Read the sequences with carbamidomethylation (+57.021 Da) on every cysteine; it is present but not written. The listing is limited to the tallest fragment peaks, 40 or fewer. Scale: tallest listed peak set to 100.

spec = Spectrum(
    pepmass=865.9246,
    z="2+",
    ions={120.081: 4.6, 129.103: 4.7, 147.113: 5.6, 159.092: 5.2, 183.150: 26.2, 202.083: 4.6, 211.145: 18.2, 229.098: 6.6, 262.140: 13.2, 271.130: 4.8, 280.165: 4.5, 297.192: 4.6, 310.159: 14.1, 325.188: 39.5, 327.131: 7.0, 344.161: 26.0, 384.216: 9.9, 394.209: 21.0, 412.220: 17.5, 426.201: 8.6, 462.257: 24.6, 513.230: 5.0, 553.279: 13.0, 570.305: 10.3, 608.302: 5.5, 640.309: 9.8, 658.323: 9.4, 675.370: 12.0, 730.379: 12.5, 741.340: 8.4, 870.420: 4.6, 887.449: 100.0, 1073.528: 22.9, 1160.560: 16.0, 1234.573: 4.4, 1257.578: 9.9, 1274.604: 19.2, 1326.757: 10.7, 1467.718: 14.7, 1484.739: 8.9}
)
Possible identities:
1. (fo)-FAPLNSWPDNVSLDK, highly likely, 85%
Modifications: formylation on the N-terminus
Monoisotopic mass: 1729.8312 Da
Mass error: +2.0 ppm
Share of listed intensity explained: 80%
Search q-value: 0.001
Organism: Sordaria macrospora
Ions assigned: 120.081: immonium F, 129.103: y1-H2O, 147.113: y1, 159.092: immonium W, 183.150: int PL-CO, 202.083: int NS, 211.145: int PL, 229.098: b2-H2O, 262.140: y2, 325.188: int PLN, 327.131: int PDN, 344.161: b3, 412.220: int PLNS, 426.201: int PDNV, 462.257: y4, 513.230: int PDNVS, 553.279: b5-H2O, 640.309: b6-H2O, 658.323: b6, 675.370: y6, 870.420: y8-NH3, 887.449: y8, 1073.528: y9, 1160.560: y10, 1257.578: y11-NH3, 1274.604: y11, 1467.718: y13-NH3, 1484.739: y13

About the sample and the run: The sample under study is from Sordaria macrospora. Recorded for this sample: material: mycelium; medium: Sordaria Westergaard's medium with 50 nM biotin and 40 mg/L arginine; time: 4 days growth; treatment: biotin boost 10 µM, 30 min; extract: biotin affinity purification (Strep-Tactin). For digestion, trypsin was used. The experiment used Q Exactive HF as its mass spectrometer. The peak lists were processed by MaxQuant, which moves fragments of known charge to their 1+ m/z.